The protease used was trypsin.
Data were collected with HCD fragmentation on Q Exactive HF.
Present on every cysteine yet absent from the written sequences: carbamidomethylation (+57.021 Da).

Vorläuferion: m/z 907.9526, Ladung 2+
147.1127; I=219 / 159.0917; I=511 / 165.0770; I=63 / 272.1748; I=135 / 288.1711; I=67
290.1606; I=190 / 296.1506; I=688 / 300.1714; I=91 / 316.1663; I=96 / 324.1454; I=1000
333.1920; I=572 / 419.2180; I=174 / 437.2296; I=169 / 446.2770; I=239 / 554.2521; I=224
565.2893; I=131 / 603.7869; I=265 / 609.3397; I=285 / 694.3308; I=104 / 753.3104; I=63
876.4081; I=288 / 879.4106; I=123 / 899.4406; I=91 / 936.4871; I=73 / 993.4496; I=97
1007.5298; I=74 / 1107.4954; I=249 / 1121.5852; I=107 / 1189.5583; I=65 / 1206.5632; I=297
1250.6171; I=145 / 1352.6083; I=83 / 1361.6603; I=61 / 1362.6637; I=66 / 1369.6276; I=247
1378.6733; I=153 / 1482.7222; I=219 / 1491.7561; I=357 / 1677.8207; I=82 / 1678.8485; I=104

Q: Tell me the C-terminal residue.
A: Lysine [K].

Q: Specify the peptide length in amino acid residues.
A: Residue count: 14.

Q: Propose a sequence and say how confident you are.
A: HWLQENANNVYLWK (secure, 99%)

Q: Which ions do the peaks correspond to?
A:
mz,ion
147.11,y1
159.09,imm W
272.17,internal WL-CO
296.15,a2
300.17,internal WL
316.17,y2-NH3
324.15,b2
333.19,y2
419.22,b3-H2O
437.23,b3
446.28,y3
554.25,b9^2
565.29,b4
603.79,b10^2
609.34,y4
694.33,b5
879.41,b7
899.44,p-NH3^2
936.49,y7
993.45,b8
1007.53,y8
1107.50,b9
1206.56,b10
1250.62,y10
1352.61,b11-NH3
1361.66,y11-NH3
1362.66,y11-NH3+i
1369.63,b11
1378.67,y11
1482.72,b12
1491.76,y12

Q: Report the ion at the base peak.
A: At m/z 324.1454: b2, corresponding to the first 2 residues (HW), charge 1+.

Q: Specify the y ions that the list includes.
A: y1, y2, y3, y4, y7, y8, y10, y11 and y12.

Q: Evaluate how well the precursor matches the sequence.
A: Compared with the calculated m/z (907.9523), the error amounts to +0.4 ppm.